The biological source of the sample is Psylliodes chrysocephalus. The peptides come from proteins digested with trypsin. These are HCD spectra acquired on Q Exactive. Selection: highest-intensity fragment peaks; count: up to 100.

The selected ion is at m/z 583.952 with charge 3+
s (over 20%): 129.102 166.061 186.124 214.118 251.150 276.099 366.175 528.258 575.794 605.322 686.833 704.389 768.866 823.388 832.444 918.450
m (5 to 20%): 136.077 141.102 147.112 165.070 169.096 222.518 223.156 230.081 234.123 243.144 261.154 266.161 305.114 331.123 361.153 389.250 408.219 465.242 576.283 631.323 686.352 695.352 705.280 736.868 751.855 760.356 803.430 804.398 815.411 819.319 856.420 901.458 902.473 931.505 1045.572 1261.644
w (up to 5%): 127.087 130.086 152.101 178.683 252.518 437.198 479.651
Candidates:
  NVM[+15.9949]QSENVQVSENKK: 0.98
Modifications: oxidation on M3
Chemical formula: C70H120N22O28S
Share of listed intensity explained: 51%
Backbone bonds with an ion: 10 of 14
Protein match: Uncharacterized protein (PSYICH_LOCUS9432, A0A9P0CXP6)
Observed mass: 1748.834 Da
Order not shown by the fragments: N1-V2, S5-E6, S11-E12, N13-K14
Fragment matches: y1-H2O at 129.102 | y1-NH3 at 130.086 | y1 at 147.112 | a2 at 186.124 | b2 at 214.118 | internal NK at 243.144 | internal M[+15.9949]Q at 276.099 | internal SEN at 331.123 | b3 at 361.153 | y3 at 389.250 | y7-NH3 2+ at 408.219 | y5 at 605.322 | y11 2+ at 631.323 | y12-H2O 2+ at 686.352 | y12-NH3 2+ at 686.833 | y12 2+ at 695.352 | y6 at 704.389 | b6 at 705.280 | y13-CH4SO 2+ at 736.868 | y13-NH3 2+ at 760.356 | y13 2+ at 768.866 | y7-NH3 at 815.411 | b7 at 819.319 | y7 at 832.444 | y8 at 931.505 | y9 at 1045.572 | y11 at 1261.644